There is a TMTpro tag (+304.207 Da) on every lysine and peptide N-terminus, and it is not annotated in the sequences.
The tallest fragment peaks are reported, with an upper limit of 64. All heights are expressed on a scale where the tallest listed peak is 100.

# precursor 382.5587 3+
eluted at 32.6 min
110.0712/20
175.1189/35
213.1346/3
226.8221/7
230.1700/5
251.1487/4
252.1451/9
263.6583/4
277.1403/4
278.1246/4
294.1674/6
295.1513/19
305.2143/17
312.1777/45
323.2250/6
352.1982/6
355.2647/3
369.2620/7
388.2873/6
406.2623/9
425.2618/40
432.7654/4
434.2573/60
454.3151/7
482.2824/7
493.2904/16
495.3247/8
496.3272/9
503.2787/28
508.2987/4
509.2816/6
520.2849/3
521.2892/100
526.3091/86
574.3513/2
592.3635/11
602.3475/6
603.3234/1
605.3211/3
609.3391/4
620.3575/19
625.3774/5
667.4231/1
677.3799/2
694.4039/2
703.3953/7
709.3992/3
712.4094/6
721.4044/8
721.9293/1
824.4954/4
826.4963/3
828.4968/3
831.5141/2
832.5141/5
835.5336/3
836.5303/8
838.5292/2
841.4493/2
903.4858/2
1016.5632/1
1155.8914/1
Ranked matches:
#1 ESVTIHR, 99%
Calculated monoisotopic mass: 1144.6525 Da
Precursor error: +1.5 ppm
Explained intensity: 80%
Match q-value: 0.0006
Observed mass: 1144.654 Da
Explained peaks:
110.0712/20 "imm(H)"
175.1189/35 "y1"
213.1346/3 "y3^2"
226.8221/7 "?"
230.1700/5 "?"
251.1487/4 "internal-IH"
252.1451/9 "?"
263.6583/4 "y4^2"
277.1403/4 "?"
278.1246/4 "?"
294.1674/6 "y2-18"
295.1513/19 "y2-17"
305.2143/17 "intact tag"
312.1777/45 "y2"
323.2250/6 "?"
352.1982/6 "internal-TIH"
355.2647/3 "?"
369.2620/7 "?"
388.2873/6 "?"
406.2623/9 "a1"
425.2618/40 "y3"
432.7654/4 "?"
434.2573/60 "b1"
454.3151/7 "?"
482.2824/7 "?"
493.2904/16 "a2"
495.3247/8 "?"
496.3272/9 "?"
503.2787/28 "b2-18"
508.2987/4 "y4-18"
509.2816/6 "y4-17"
520.2849/3 "?"
521.2892/100 "b2"
526.3091/86 "y4"
574.3513/2 "?"
592.3635/11 "a3"
602.3475/6 "b3-18"
603.3234/1 "?"
605.3211/3 "?"
609.3391/4 "?"
620.3575/19 "b3"
625.3774/5 "y5"
667.4231/1 "?"
677.3799/2 "?"
694.4039/2 "y6-18"
703.3953/7 "b4-18"
709.3992/3 "?"
712.4094/6 "y6"
721.4044/8 "b4"
721.9293/1 "?"
824.4954/4 "?"
826.4963/3 "?"
828.4968/3 "?"
831.5141/2 "?"
832.5141/5 "?"
835.5336/3 "?"
836.5303/8 "?"
838.5292/2 "?"
841.4493/2 "?"
903.4858/2 "?"
1016.5632/1 "?"
1155.8914/1 "?"

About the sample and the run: For digestion, trypsin was used. Instrument | Orbitrap Fusion Lumos.